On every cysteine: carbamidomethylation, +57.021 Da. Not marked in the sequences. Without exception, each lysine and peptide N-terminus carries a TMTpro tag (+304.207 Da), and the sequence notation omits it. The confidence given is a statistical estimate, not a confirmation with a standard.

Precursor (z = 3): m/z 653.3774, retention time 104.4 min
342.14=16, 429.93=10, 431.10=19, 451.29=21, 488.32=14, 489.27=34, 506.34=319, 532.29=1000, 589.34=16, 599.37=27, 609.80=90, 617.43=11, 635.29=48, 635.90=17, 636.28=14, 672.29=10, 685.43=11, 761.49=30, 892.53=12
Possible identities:
1) LDEVPLGELVTDVVR 60%
2) anything else 40%
Fragment annotation:
- 599.37: y11++
- 761.49: b4

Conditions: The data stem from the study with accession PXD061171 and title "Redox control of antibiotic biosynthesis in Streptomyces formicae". The sample was taken from Streptomyces formicae. Sample conditions: material: whole-cell biomass; medium: SFM agar; time: 5 days growth. Peptides were produced with trypsin as the protease. Measured on Orbitrap Eclipse (CID). Fragment m/z values are accurate only to about 0.5.